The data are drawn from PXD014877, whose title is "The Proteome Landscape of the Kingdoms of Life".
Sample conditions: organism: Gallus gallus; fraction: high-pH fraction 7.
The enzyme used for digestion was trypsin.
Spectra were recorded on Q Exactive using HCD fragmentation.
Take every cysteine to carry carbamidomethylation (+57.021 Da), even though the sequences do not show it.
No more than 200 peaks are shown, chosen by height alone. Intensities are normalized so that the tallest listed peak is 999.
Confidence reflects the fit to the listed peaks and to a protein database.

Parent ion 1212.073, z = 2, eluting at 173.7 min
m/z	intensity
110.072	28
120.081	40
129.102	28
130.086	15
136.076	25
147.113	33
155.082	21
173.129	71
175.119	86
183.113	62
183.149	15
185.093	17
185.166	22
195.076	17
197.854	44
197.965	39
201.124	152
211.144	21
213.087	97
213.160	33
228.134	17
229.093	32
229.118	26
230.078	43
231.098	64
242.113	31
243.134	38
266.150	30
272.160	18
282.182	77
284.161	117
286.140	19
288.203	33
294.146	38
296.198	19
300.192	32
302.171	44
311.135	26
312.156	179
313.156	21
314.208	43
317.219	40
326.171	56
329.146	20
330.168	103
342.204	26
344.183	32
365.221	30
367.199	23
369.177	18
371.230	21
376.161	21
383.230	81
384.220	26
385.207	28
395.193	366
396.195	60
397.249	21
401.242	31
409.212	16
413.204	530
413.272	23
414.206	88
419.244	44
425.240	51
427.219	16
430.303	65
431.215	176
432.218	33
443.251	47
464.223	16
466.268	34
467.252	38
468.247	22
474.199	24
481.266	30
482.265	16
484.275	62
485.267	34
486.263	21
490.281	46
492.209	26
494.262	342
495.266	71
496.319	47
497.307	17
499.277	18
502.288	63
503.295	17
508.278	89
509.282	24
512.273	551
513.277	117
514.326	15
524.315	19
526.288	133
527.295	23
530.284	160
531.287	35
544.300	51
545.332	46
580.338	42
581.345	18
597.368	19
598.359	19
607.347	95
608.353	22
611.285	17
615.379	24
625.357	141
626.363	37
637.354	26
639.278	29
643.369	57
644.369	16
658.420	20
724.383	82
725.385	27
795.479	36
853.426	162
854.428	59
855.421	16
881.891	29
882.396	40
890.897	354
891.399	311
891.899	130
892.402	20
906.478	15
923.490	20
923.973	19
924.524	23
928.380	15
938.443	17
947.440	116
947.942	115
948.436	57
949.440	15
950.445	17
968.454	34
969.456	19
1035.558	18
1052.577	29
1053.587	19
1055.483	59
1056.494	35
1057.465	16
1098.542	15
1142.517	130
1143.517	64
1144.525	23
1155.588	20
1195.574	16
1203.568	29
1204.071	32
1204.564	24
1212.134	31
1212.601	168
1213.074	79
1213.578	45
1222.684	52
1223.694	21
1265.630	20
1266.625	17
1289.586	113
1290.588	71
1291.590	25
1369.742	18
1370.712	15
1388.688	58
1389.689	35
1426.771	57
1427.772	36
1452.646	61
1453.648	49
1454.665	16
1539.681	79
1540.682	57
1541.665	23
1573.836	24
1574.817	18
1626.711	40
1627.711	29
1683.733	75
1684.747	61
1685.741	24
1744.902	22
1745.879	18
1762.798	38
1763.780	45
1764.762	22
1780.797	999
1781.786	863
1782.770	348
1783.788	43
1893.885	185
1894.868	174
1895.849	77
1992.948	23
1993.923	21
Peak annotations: 175.119 is y1 +R; 288.203 is y2 +I; 419.244 is y3 +M; 490.281 is y4 +A; 637.354 is y5 +F; 724.383 is y6 +S; 853.426 is y7 +E; 968.454 is y8 +D; 1055.483 is y9 +S; 1142.517 is y10 +S; 1289.586 is y11 +F; 1452.646 is y12 +Y; 1539.681 is y13 +S; 1626.711 is y14 +S; 1683.733 is y15 +G; 1780.797 is y16 +P; 890.897 is y16 2+; 1893.885 is y17 +L; 947.440 is y17 2+; 1992.948 is y18 +V; 231.098 is b2 +ET; 330.168 is b3 +V; 431.215 is b4 +T; 530.284 is b5 +V; 643.369 is b6 +L; 950.445 is y8-H2O; 881.891 is y16-H2O 2+; 938.443 is y17-H2O 2+; 213.087 is b2-H2O; 312.156 is b3-H2O; 413.204 is b4-H2O; 512.273 is b5-H2O; 625.357 is b6-H2O; 302.171 is a3; 502.288 is a5; 1203.568 is precursor-NH3 2+; 155.082 is PG internal; 173.129 is TV-CO internal; 183.113 is TV-H2O internal; 183.149 is LP-CO internal; 185.166 is VL-CO internal; 201.124 is TV internal; 211.144 is LP internal; 213.160 is VL internal; 242.113 is PGS internal; 282.182 is VTV-H2O internal; 296.198 is TVL-H2O internal; 300.192 is VTV internal; 314.208 is TVL internal; 329.146 is PGSS internal; 401.242 is TVTV internal; 492.209 is PGSSY internal; 639.278 is PGSSYF internal; 120.081 is immonium F; 136.076 is immonium Y; 313.156 is b3-H2O isotope; 414.206 is b4-H2O isotope; 432.218 is b4 isotope; 503.295 is a5 isotope; 513.277 is b5-H2O isotope; 531.287 is b5 isotope; 626.363 is b6-H2O isotope; 644.369 is b6 isotope; 725.385 is y6 isotope; 854.428 is y7 isotope; 882.396 is y16-H2O 2+ isotope; 891.399 is y16 2+ isotope; 891.899 is y16 2+ 2nd isotope; 892.402 is y16 2+ 3rd isotope; 947.942 is y17 2+ isotope; 948.436 is y17 2+ 2nd isotope; 969.456 is y8 isotope; 1056.494 is y9 isotope; 1143.517 is y10 isotope; 1144.525 is y10 2nd isotope; 1204.071 is precursor-NH3 2+ isotope; 1204.564 is precursor-NH3 2+ 2nd isotope; 1290.588 is y11 isotope; 1291.590 is y11 2nd isotope; 1453.648 is y12 isotope; 1540.682 is y13 isotope; 1627.711 is y14 isotope; 1684.747 is y15 isotope; 1685.741 is y15 2nd isotope; 1781.786 is y16 isotope
Hits: {"ETVTVLPGSSYFSSDESFAMIR": "near certain, 99%"}
PTMs: none
Calculated monoisotopic mass: 2422.1362 Da
Share of listed intensity explained: 62%
Bond coverage: 20 of 21
Protein: Succinyl-CoA:3-ketoacid-coenzyme A transferase (OXCT1, Q5F3M8)
Stretches of unproven order: E1-T2
Apparently also in the isolation window: NNFSDTGNFGFGIQEHIDLGIK/2 at m/z 1212.09, with 147.113 is y1; 229.093 is b2; 317.219 is y3; 376.161 is b3; 430.303 is y4; 545.332 is y5; 795.479 is y7; 1052.577 is y9; 1222.684 is y11; 1369.742 is y12; 1426.771 is y13; 1573.836 is y14; 1744.902 is y16